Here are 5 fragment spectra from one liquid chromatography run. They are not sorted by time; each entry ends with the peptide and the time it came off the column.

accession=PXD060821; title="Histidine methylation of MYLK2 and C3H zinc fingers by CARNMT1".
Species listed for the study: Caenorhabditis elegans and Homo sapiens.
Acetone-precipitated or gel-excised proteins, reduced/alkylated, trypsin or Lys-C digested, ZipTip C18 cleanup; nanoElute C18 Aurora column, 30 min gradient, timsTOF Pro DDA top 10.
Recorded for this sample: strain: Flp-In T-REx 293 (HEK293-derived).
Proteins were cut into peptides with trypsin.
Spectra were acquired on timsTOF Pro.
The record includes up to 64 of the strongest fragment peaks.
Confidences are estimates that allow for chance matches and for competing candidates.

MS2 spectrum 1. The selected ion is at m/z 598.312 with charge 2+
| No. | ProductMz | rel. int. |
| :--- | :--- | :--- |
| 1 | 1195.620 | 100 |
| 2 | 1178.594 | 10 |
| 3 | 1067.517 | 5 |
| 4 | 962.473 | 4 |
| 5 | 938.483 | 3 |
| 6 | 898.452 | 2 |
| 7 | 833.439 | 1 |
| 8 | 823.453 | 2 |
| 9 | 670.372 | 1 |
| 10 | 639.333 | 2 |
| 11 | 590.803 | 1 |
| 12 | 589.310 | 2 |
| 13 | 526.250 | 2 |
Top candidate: KEDALLYQ(+0.98)SK (confidence 0.99)
Assigned peaks: 526.250 y4, 589.310 p-H2O 2+, 639.333 y5, 670.372 b6, 823.453 y7, 833.439 b7, 938.483 y8, 962.473 b8, 1067.517 y9, 1195.620 p
tR = 13.7 min

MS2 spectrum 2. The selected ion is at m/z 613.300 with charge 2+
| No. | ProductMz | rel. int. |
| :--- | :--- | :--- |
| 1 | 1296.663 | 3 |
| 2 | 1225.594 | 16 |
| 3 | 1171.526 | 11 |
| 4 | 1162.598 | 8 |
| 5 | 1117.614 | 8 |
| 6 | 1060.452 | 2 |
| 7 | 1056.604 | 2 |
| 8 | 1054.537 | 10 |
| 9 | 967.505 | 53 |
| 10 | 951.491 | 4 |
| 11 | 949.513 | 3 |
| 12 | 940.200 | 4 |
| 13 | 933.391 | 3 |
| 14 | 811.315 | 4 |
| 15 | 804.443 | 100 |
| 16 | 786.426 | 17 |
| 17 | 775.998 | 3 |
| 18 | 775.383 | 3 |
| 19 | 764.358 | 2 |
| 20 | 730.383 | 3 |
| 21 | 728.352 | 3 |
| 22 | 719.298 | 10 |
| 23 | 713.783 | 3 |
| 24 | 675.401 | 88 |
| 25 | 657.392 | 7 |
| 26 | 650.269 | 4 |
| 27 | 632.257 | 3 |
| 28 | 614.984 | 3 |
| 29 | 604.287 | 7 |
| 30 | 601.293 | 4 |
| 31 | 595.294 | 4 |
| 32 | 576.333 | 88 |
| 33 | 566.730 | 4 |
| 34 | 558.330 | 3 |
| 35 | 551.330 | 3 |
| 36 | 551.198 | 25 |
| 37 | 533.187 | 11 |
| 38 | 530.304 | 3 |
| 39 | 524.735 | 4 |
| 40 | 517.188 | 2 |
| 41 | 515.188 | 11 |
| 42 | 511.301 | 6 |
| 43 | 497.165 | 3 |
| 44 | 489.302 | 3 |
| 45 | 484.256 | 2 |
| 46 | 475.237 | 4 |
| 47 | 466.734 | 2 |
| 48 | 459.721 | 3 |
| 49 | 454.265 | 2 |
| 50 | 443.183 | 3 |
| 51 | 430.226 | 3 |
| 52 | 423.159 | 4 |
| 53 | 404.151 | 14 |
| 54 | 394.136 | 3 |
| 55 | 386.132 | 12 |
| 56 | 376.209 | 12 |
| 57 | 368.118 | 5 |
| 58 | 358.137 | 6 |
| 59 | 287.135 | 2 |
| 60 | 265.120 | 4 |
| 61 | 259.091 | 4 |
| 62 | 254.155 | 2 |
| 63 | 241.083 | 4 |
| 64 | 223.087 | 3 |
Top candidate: (+42.01)-ESYEVSLTQK (confidence 0.85)
Assigned peaks: 241.083 b2-H2O, 259.091 b2, 430.226 SLTQ internal, 484.256 y8 2+, 489.302 y4, 533.187 b4-H2O, 551.198 b4, 576.333 y5, 632.257 b5-H2O, 650.269 b5, 657.392 y6-H2O, 675.401 y6, 786.426 y7-H2O, 804.443 y7, 967.505 y8, 1054.537 y9, 1225.594 p
tR = 17.3 min

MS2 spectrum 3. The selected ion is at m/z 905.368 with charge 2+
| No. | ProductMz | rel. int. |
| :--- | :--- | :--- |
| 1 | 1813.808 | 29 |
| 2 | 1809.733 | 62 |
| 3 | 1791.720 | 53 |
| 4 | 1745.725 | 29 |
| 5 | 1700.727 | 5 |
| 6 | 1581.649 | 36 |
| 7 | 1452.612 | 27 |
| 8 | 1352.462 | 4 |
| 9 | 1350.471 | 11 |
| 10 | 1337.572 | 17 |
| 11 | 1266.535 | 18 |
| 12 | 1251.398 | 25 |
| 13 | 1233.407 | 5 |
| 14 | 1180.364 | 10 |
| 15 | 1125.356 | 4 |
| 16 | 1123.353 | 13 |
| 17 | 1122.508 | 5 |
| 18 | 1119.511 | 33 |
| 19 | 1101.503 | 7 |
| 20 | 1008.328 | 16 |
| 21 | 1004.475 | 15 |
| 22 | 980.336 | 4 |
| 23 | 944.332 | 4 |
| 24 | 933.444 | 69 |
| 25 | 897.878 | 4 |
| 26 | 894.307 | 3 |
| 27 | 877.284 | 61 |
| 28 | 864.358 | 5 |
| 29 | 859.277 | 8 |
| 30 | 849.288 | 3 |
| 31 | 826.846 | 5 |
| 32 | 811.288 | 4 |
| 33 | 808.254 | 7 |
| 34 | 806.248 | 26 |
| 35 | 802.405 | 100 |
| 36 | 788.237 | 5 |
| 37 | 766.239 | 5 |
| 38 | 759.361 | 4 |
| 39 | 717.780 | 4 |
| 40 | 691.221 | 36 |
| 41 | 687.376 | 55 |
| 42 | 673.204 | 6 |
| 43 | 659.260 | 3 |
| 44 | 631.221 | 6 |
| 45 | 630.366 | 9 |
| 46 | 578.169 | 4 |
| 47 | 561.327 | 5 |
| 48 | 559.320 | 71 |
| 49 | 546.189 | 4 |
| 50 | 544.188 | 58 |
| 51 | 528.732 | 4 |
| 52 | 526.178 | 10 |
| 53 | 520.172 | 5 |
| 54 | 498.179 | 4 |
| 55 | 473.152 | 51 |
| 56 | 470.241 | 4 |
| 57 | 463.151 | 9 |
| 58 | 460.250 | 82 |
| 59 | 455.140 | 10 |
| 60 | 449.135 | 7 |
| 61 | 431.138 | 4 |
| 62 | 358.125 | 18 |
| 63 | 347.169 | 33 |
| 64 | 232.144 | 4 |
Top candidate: (+42.01)-DAEDAM(+15.99)DAMDGAVLDGR (confidence 0.90)
Assigned peaks: 232.144 y2, 347.169 y3, 358.125 b3, 449.135 DAM(+15.99)D internal, 455.140 b4-H2O, 460.250 y4, 463.151 EDAM(+15.99) internal, 473.152 b4, 526.178 b5-H2O, 544.188 b5, 559.320 y5, 630.366 y6, 673.204 b6-H2O, 687.376 y7, 691.221 b6, 788.237 b7-H2O, 802.405 y8, 806.248 b7, 826.846 y16 2+, 849.288 a8, 859.277 b8-H2O, 877.284 b8, 933.444 y9, 944.332 b9-CH4SO, 980.336 a9, 1004.475 y10, 1008.328 b9, 1101.503 y11-H2O, 1119.511 y11, 1123.353 b10, 1180.364 b11, 1233.407 b12-H2O, 1251.398 b12, 1266.535 y12, 1337.572 y13, 1350.471 b13, 1452.612 y14, 1581.649 y15, 1809.733 p
tR = 20.0 min

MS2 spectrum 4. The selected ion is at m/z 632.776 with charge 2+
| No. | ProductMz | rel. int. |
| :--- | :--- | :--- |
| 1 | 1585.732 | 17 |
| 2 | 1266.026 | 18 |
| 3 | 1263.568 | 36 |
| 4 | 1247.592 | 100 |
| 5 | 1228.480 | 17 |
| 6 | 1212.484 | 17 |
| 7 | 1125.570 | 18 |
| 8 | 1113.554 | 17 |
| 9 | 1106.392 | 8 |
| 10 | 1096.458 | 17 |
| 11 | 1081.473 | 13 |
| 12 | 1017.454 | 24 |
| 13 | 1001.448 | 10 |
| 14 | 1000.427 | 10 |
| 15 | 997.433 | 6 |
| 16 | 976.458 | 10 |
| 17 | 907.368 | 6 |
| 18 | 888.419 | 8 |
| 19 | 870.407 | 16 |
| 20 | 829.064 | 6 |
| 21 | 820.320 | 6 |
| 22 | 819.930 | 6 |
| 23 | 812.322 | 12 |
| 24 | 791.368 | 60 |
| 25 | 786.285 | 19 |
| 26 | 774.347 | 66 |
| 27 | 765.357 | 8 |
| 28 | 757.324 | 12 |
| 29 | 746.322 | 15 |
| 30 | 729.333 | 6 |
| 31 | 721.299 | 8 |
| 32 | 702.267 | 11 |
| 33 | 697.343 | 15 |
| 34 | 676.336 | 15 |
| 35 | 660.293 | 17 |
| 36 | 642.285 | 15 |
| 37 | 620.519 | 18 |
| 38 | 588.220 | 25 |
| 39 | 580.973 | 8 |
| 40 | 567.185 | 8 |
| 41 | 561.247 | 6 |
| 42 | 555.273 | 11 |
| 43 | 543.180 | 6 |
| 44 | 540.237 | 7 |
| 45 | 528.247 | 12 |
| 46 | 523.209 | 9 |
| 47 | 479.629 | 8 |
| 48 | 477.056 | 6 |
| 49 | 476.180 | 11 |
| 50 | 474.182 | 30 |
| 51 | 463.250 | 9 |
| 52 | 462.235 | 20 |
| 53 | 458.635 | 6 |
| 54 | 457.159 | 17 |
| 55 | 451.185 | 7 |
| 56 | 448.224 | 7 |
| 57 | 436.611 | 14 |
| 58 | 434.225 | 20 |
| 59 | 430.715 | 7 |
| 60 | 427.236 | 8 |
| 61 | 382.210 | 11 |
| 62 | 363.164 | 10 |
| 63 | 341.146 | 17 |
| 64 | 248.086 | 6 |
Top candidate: YAQVTNNPEND (confidence 0.99)
Assigned peaks: 248.086 y2, 341.146 NPE internal, 363.164 b3, 457.159 y4-NH3, 462.235 b4, 474.182 y4, 588.220 y5, 660.293 b6-NH3, 702.267 y6, 774.347 b7-NH3, 786.285 y7-NH3, 791.368 b7, 870.407 b8-H2O, 888.419 b8, 1000.427 b9-NH3, 1017.454 b9
tR = 11.4 min

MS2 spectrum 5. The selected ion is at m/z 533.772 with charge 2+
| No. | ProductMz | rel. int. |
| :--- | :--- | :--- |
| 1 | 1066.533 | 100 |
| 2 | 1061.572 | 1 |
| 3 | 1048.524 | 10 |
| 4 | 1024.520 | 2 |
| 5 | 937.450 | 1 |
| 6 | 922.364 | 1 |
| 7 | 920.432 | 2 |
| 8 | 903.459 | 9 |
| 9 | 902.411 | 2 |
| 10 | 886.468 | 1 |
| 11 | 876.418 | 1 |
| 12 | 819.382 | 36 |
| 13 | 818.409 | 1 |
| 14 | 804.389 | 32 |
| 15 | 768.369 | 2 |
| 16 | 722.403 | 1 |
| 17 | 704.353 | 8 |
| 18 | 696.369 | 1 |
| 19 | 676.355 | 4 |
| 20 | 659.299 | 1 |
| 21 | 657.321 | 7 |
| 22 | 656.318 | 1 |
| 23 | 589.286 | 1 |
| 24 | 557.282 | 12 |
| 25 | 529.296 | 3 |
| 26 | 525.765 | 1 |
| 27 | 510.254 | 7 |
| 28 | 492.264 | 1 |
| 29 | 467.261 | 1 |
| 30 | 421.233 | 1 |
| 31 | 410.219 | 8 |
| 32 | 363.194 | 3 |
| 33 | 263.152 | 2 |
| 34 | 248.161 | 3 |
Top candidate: (+26.02)-HVFFFDTK (confidence 0.90)
Assigned peaks: 248.161 y2, 263.152 b2, 363.194 y3, 410.219 b3, 510.254 y4, 557.282 b4, 657.321 y5, 676.355 a5, 704.353 b5, 804.389 y6, 819.382 b6, 902.411 b7-H2O, 903.459 y7, 920.432 b7, 1066.533 p
tR = 25.8 min